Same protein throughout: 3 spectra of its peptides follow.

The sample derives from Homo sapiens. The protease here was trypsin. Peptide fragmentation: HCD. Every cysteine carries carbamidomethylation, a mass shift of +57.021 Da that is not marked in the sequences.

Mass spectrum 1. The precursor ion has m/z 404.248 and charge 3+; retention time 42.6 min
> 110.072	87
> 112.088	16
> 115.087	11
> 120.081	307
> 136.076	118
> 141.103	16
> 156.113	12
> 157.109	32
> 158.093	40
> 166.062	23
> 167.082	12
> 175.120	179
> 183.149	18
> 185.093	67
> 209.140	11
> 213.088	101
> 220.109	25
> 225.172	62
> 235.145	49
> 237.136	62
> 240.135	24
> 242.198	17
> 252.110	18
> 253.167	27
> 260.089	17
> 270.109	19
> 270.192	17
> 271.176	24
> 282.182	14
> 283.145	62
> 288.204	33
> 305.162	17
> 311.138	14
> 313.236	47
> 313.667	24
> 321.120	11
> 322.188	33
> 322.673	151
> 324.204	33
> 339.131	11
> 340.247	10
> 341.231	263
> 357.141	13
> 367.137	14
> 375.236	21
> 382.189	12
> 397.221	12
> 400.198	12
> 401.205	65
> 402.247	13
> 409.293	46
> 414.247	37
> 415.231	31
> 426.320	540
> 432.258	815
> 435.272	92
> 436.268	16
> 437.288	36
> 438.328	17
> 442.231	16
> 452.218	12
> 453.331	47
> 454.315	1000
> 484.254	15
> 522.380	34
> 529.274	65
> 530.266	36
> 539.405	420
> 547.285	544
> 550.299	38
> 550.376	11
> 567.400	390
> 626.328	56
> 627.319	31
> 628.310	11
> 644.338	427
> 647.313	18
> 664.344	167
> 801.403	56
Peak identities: imm R-17 112.088, y1-18 157.109, y1-17 158.093, y1 175.120, PD-28 internal 185.093, PD internal 213.088, a2 242.198, b2-17 253.167, DGS internal 260.089, PDG internal 270.109, b2 270.192, y2-17 271.176, y2 288.204, a3 313.236, y6-18^2 313.667, y6^2 322.673, b3-17 324.204, b3 341.231, PDGS internal 357.141, y3 375.236, y4-18 414.247, y4-17 415.231, a4 426.320, y4 432.258, b4-17 437.288, b4 454.315, y5-18 529.274, a5 539.405, y5 547.285, b5-17 550.376, b5 567.400, y6-18 626.328, y6 644.338
First choice: RIAILPDGSLR
Est. probability: 99%
Other contenders: -

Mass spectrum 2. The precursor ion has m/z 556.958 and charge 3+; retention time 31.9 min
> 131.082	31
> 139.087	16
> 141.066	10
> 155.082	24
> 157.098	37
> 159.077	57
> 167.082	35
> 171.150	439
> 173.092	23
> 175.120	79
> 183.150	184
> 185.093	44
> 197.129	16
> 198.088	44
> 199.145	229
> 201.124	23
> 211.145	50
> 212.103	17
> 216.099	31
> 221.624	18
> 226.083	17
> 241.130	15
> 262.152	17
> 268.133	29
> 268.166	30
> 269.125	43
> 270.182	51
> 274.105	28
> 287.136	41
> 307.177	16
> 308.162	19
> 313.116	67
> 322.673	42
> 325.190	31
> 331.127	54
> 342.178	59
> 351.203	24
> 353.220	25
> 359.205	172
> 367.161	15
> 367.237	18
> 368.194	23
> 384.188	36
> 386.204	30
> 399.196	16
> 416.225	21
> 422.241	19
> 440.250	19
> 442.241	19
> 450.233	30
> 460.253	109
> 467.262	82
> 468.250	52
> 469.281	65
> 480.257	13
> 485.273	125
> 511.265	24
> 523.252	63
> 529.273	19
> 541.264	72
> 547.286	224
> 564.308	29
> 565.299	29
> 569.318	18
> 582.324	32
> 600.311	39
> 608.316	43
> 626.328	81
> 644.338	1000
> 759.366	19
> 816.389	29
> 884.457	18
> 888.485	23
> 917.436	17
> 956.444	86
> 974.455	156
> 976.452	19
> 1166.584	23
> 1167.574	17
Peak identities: GT-28 internal 131.082, GT-18 internal 141.066, AT-18 internal 155.082, PS-28 internal 157.098, GT internal 159.077, PS-18 internal 167.082, a2 171.150, AT internal 173.092, y1 175.120, PI-28 internal 183.150, PS internal 185.093, TN-18 internal 198.088, b2 199.145, PI internal 211.145, NP internal 212.103, TN internal 216.099, y4-18^2 221.624, y2 262.152, PIG internal 268.166, ATN-18 internal 269.125, b3 270.182, TGD internal 274.105, ATN internal 287.136, y6^2 322.673, NPI internal 325.190, GTGD internal 331.127, y3-17 342.178, b4-18 353.220, y3 359.205, ATNP internal 384.188, VATN internal 386.204, y4-18 442.241, y4 460.253, b5-18 467.262, b5-17 468.250, b5 485.273, y5-18 529.273, PIGTGD internal 541.264, y5 547.286, b6-17 565.299, b6 582.324, y6-18 626.328, y6 644.338, y7 759.366, y8 816.389, y9 917.436, y10-18 956.444, y10 974.455, y12-18 1166.584, y12-17 1167.574
First choice: VVATNPIGTGDPSTPSR
Est. probability: 99%
Other contenders: -

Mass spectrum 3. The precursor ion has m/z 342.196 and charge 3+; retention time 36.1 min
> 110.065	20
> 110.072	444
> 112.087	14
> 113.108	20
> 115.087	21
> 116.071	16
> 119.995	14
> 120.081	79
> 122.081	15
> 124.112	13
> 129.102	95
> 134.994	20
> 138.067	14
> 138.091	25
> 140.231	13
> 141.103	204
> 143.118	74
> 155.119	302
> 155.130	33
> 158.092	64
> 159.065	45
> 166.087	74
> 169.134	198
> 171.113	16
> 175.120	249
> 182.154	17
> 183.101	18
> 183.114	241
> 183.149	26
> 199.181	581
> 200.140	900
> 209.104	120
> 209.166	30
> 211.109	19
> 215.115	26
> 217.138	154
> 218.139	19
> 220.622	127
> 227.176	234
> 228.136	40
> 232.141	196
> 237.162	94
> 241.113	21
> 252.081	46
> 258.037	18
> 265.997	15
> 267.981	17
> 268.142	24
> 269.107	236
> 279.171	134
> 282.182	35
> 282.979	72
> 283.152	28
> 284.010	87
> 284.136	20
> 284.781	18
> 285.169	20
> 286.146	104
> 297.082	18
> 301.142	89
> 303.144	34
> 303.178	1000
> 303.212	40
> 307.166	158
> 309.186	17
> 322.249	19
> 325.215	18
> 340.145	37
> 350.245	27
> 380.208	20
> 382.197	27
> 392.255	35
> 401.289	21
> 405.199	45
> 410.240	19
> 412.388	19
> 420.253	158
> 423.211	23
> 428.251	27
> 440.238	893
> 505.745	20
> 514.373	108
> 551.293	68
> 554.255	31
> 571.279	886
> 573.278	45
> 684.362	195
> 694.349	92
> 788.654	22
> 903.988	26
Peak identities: imm H 110.072, imm R-17 112.087, y1-17 158.092, y1 175.120, IL-28 internal 199.181, a2 200.140, HA internal 209.104, b2-17 211.109, y2-17 215.115, y4^2 220.622, IL internal 227.176, b2 228.136, y2 232.141, MH-28 internal 241.113, MH internal 269.107, y3-18 285.169, y5^2 286.146, y3 303.178, MHA internal 340.145, y4-17 423.211, y4 440.238, y5-17 554.255, y5 571.279, y6 684.362
First choice: NILLMHAGR
Est. probability: 99%
Other contenders: -

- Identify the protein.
  Contactin-5 (CNTN5, O94779).

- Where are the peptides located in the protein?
  RIAILPDGSLR (527-537), NILLMHAGR (639-647), VVATNPIGTGDPSTPSR (748-764).

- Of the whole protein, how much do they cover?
  The coverage comes to 37 of 1100 residues, or 3%.